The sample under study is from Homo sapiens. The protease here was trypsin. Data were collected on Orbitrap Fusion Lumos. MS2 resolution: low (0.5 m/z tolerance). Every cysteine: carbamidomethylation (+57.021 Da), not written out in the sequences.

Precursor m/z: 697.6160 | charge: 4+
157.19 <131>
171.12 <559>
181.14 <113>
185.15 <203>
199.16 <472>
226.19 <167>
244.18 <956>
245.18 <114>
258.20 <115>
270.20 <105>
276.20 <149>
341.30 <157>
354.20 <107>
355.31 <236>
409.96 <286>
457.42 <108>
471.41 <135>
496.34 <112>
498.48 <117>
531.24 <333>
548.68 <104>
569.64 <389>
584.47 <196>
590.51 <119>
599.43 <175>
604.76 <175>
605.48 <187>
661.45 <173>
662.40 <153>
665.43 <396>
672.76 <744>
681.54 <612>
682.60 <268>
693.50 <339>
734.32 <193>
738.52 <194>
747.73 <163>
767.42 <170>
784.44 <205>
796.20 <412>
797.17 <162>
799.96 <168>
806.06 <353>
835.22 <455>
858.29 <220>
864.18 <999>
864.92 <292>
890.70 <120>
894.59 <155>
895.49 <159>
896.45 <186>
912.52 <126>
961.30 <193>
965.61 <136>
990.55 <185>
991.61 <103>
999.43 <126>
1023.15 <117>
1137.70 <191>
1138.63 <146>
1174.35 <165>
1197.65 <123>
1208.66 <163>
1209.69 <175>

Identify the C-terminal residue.
Residue: lysine (K).

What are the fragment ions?
y2 +PK = 244.18, y4 +VQ = 471.41, y5 +I = 584.47, y6 +P = 681.54, y6++ = 341.30, y7++ +H = 409.96, y9 +GD = 990.55, y10 +F = 1137.70, y10++ = 569.64, y12++ +LA = 661.45, y14++ +TA = 747.73, y15++ +P = 796.20, y15+++ = 531.24, y24+++ = 835.22, y25+++ +S = 864.18, b2 +TP = 199.16, b12 = 1197.65, b12++ = 599.43, y2-H2O = 226.19, b2-H2O = 181.14, a2 = 171.12, a3 = 258.20, y3-NH3 or b4-H2O = 355.31, y23+++ or b24+++ = 806.06, y11 or b24++ = 1208.66, parent-H2O++++ = 693.50, y6 13C = 682.60, y9 13C = 991.61, y10 13C = 1138.63

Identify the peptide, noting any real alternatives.
TPSSSVRPNSPSPTALAFGDHPIVQPK (confidence 99%)

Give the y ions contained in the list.
y2, y4, y5, y6, y7, y9, y10, y12, y14, y15, y24 and y25.